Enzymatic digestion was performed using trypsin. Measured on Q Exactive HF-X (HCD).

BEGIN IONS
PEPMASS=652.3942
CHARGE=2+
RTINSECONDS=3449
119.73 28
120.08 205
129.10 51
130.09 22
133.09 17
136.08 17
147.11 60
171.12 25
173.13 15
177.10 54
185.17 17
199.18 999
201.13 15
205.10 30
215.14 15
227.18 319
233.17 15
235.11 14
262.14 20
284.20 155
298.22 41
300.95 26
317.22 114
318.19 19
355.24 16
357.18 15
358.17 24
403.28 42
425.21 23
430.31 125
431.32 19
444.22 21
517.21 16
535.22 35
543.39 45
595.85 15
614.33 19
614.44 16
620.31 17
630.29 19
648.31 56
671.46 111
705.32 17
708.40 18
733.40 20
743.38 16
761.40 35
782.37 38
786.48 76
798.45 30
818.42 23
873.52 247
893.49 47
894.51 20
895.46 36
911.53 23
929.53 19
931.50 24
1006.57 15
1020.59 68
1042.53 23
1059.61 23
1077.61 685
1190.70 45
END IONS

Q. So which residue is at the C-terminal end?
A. Lysine, symbol K.

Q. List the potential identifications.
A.
1) IIGFSDGAIIGIK, 0.99

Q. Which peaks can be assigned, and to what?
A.
y1: 147.11
y3: 317.22
y4: 430.31
y5: 543.39
y6: 614.44
y7: 671.46
y8: 786.48
y9: 873.52
y10: 1020.59
y11: 1077.61
y12: 1190.70
y12(2+): 595.85
b2: 227.18
b3: 284.20
b8: 761.40
y1-18: 129.10
y1-17: 130.09
y11-18: 1059.61
b8-18: 743.38
a2: 199.18
a8: 733.40
int(IG): 171.12
int(GF-28): 177.10
int(GF): 205.10
int(FS): 235.11
int(AII): 298.22
int(IGF): 318.19
int(GAII): 355.24
int(DGAI): 357.18
imm(F): 120.08

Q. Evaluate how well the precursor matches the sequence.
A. With a calculated m/z of 652.3846, the error comes to +14.6 ppm.

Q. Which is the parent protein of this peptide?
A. Alpha/beta hydrolase (CNY62_02330, A0A1D2LP73, Brochothrix thermosphacta), residues 87 to 99 (not unique: other genes encoding it, 1).

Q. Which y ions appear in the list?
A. y1, y3, y4, y5, y6, y7, y8, y9, y10, y11 and y12.